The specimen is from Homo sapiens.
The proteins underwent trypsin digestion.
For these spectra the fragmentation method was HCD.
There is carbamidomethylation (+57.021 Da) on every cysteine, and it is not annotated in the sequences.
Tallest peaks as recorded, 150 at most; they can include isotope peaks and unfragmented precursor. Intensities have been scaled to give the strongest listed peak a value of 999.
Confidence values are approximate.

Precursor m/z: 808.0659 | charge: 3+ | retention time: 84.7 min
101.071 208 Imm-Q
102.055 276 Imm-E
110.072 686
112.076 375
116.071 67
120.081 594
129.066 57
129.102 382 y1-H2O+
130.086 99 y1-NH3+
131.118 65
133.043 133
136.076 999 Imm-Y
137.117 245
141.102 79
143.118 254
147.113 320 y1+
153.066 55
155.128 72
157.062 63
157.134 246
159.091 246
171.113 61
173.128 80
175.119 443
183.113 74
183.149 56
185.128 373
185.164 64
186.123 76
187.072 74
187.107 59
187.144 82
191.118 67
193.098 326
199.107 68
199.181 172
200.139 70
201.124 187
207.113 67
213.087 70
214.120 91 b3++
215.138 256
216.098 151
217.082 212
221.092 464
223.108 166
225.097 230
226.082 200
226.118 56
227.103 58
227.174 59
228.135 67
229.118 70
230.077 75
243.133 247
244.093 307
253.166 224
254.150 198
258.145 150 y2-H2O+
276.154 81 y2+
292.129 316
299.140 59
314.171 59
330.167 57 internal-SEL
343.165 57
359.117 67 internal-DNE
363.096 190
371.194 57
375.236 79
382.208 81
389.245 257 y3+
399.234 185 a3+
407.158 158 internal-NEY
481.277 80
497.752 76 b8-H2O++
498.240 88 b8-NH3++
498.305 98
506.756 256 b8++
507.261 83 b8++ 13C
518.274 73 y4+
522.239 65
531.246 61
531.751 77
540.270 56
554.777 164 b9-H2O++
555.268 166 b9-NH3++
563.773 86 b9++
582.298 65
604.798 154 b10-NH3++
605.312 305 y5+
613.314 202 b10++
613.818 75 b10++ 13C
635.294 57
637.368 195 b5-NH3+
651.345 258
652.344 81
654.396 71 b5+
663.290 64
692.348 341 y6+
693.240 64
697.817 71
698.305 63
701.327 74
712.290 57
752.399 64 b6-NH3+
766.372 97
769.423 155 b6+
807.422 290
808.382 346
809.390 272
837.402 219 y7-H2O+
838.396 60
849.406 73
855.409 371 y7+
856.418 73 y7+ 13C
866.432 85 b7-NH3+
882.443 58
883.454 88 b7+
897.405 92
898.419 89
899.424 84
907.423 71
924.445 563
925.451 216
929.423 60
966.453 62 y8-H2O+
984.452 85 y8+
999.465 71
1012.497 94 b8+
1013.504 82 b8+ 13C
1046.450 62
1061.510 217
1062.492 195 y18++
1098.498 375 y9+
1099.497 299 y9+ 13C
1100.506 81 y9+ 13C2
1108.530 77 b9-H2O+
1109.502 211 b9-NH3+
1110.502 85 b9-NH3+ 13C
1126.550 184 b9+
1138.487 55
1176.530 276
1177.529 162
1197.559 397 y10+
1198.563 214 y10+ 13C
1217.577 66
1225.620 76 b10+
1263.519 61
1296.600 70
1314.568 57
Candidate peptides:
  [+42.0106]-QKQVKDNENVVNEYSSELEK (confidence 98%)
Backbone bonds with an ion: 17 of 19 | Organism: Homo sapiens | Precursor neutral mass: 2421.176 Da